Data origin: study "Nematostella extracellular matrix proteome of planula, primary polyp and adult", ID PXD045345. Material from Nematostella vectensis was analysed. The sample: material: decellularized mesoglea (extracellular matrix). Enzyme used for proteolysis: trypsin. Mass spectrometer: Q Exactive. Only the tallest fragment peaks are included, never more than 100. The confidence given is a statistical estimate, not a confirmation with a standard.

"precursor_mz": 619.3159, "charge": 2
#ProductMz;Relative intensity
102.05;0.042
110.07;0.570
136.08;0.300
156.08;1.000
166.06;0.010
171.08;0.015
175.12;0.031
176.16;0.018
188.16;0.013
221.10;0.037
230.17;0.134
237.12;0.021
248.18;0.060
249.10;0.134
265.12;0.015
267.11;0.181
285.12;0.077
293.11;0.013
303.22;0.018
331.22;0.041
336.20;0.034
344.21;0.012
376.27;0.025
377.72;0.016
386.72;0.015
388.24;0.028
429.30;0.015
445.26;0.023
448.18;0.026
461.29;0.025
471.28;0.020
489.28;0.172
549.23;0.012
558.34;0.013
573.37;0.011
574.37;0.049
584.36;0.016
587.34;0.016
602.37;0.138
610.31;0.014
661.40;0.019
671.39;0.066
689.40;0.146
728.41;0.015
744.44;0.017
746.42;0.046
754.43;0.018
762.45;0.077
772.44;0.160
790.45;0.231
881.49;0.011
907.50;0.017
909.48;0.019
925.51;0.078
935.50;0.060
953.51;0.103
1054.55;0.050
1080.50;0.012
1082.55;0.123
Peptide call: [+229.1629]-TGTISTYEH
ID confidence: 99%
Elemental formula: C51[13C]4H85N12[15N]O19; Share of listed intensity explained: 86%; Protein match: Tr-type G domain-containing protein (NEMVEDRAFT_v1g162182, A7RSB9); Location: 454-462; Measured neutral mass: 1236.617 Da; Termini: one end was not made by the enzyme; Stretches of unproven order: none
Marked peaks: 102.05 -> imm. E; 110.07 -> imm. H; 136.08 -> imm. Y; 156.08 -> y_1; 230.17 -> intact tag; 237.12 -> internal TY-CO; 265.12 -> internal TY; 267.11 -> y_2-H2O; 285.12 -> y_2; 293.11 -> internal YE; 303.22 -> a_1; 331.22 -> b_1; 388.24 -> b_2; 448.18 -> y_3; 461.29 -> a_3; 471.28 -> b_3-H2O; 489.28 -> b_3; 549.23 -> y_4; 574.37 -> a_4; 584.36 -> b_4-H2O; 602.37 -> b_4; 610.31 -> prec-H2O++; 661.40 -> a_5; 671.39 -> b_5-H2O; 689.40 -> b_5; 762.45 -> a_6; 772.44 -> b_6-H2O; 790.45 -> b_6; 925.51 -> a_7; 935.50 -> b_7-H2O; 953.51 -> b_7; 1054.55 -> a_8; 1082.55 -> b_8